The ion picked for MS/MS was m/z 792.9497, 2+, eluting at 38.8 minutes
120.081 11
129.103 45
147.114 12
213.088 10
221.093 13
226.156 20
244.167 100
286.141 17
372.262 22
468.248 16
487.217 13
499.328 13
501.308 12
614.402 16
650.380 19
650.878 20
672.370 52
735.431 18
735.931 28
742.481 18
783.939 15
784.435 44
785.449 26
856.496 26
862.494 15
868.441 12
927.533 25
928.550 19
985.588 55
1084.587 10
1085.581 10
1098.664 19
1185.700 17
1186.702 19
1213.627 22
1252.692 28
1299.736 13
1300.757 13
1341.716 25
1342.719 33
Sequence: DGLNSLGWKLEKPK (prob. 0.90)
Modified residues: none; Molecular formula: C72H117N19O21; Monoisotopic mass: 1583.8671 Da; Specificity: one end was not made by the enzyme; Order not shown by the fragments: G2-L3, K9-L10
Matched peaks: 147.114 is y1, 244.167 is y2, 372.262 is y3, 501.308 is y4, 742.481 is y6, 928.550 is y7, 985.588 is y8, 1098.664 is y9, 1185.700 is y10, 1299.736 is y11, 650.380 is y11 2+, 735.431 is y13 2+, 286.141 is b3, 487.217 is b5, 1084.587 is b10, 1213.627 is b11, 1341.716 is b12, 129.103 is y1-H2O, 226.156 is y2-H2O, 783.939 is precursor-H2O 2+, 784.435 is precursor-NH3 2+, 499.328 is KLEK internal, 650.878 is y11 2+ M+1, 735.931 is y13 2+ M+1, 1085.581 is b10 M+1, 1186.702 is y10 M+1, 1342.719 is b12 M+1

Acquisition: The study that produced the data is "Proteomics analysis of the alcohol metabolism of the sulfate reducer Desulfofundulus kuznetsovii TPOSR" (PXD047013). Origin (species): Desulfofundulus sp. TPOSR. Conditions of this sample: strain: TPOSR (DSM 110707); genome: GCF_011393055.1; material: cells; treatment: lactate (20 mM) as electron donor; time: mid-exponential phase. Digestion of the proteins employed trypsin. Recorded with HCD fragmentation (instrument: Orbitrap Exploris 480).